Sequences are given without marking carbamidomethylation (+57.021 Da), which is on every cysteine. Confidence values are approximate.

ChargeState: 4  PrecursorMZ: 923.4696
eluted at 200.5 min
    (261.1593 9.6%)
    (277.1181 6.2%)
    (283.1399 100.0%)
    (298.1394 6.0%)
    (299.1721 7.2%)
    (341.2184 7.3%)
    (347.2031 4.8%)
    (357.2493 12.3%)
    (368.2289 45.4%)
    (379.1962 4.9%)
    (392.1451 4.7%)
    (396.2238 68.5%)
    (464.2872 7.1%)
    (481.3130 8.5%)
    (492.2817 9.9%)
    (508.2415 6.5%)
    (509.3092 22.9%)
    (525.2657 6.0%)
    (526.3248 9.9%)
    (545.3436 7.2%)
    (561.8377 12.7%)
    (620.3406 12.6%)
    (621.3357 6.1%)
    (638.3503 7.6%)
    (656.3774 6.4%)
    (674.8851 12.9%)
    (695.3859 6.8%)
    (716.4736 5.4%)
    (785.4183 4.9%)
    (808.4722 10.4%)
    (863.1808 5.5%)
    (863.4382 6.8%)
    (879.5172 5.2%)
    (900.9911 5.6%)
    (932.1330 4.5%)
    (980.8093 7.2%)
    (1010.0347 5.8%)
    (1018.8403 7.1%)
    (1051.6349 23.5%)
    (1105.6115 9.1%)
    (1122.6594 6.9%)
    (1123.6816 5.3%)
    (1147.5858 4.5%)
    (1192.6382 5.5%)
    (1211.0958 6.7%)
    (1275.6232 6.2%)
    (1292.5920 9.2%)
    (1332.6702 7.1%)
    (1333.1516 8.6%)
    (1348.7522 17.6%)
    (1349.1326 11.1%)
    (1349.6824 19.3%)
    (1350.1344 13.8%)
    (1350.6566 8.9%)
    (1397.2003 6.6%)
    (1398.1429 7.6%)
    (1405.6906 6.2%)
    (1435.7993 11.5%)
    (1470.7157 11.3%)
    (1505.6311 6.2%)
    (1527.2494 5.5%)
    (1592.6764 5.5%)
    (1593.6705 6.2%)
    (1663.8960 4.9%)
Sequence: EIPANIIFEDEQCLAFHDISPQ[Deamidated]APTHFLVIPK
Confidence: good, 90%
Molecular formula: C170H256N40O50S
Calculated mass: 3689.8440 Da
Precursor mass error: +1.4 ppm
Share of listed intensity explained: 60%
Bond coverage: 14 of 31
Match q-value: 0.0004
Precursor neutral mass: 3689.849 Da
Fragment ions:
    (261.1593 9.6%) (?)
    (277.1181 6.2%) (?)
    (283.1399 100.0%) (internal-PAN)
    (298.1394 6.0%) (internal-PQ[Deamidated]A)
    (299.1721 7.2%) (internal-ANI)
    (341.2184 7.3%) (internal-NII)
    (347.2031 4.8%) (?)
    (357.2493 12.3%) (y3)
    (368.2289 45.4%) (?)
    (379.1962 4.9%) (?)
    (392.1451 4.7%) (internal-FED)
    (396.2238 68.5%) (internal-IPAN)
    (464.2872 7.1%) (?)
    (481.3130 8.5%) (?)
    (492.2817 9.9%) (?)
    (508.2415 6.5%) (b5-NH3)
    (509.3092 22.9%) (internal-PANII)
    (525.2657 6.0%) (b5)
    (526.3248 9.9%) (y9++)
    (545.3436 7.2%) (?)
    (561.8377 12.7%) (y10++)
    (620.3406 12.6%) (b6-H2O)
    (621.3357 6.1%) (b6-NH3)
    (638.3503 7.6%) (b6)
    (656.3774 6.4%) (internal-PANIIF)
    (674.8851 12.9%) (y12++)
    (695.3859 6.8%) (internal-PTHFLV)
    (716.4736 5.4%) (y6)
    (785.4183 4.9%) (?)
    (808.4722 10.4%) (?)
    (863.1808 5.5%) (?)
    (863.4382 6.8%) (?)
    (879.5172 5.2%) (?)
    (900.9911 5.6%) (y16++)
    (932.1330 4.5%) (?)
    (980.8093 7.2%) (y25+++)
    (1010.0347 5.8%) (y18++)
    (1018.8403 7.1%) (?)
    (1051.6349 23.5%) (y9)
    (1105.6115 9.1%) (?)
    (1122.6594 6.9%) (y10)
    (1123.6816 5.3%) (?)
    (1147.5858 4.5%) (?)
    (1192.6382 5.5%) (?)
    (1211.0958 6.7%) (?)
    (1275.6232 6.2%) (?)
    (1292.5920 9.2%) (?)
    (1332.6702 7.1%) (y23++)
    (1333.1516 8.6%) (?)
    (1348.7522 17.6%) (y12)
    (1349.1326 11.1%) (?)
    (1349.6824 19.3%) (?)
    (1350.1344 13.8%) (?)
    (1350.6566 8.9%) (?)
    (1397.2003 6.6%) (y24++)
    (1398.1429 7.6%) (?)
    (1405.6906 6.2%) (?)
    (1435.7993 11.5%) (y13)
    (1470.7157 11.3%) (y25++)
    (1505.6311 6.2%) (?)
    (1527.2494 5.5%) (y26++)
    (1592.6764 5.5%) (?)
    (1593.6705 6.2%) (?)
    (1663.8960 4.9%) (y15)

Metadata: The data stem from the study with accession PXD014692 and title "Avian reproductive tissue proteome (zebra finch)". This sample is of Taeniopygia guttata origin. The study characterises the germline-restricted chromosome (GRC) of the zebra finch and tests whether GRC-linked gene paralogs are translated. Testes from seven males and ovaries from two females were analysed by gel-fractionated shotgun proteomics, searching for peptides specific to GRC-linked versus autosomal paralogs. The sample: run type: fraction series; extract: RIPA buffer protein extract, SDS-PAGE in-gel tryptic digest. Protease for the digest: trypsin. The peptide ions were fragmented by HCD; the mass spectrometer was Q Exactive.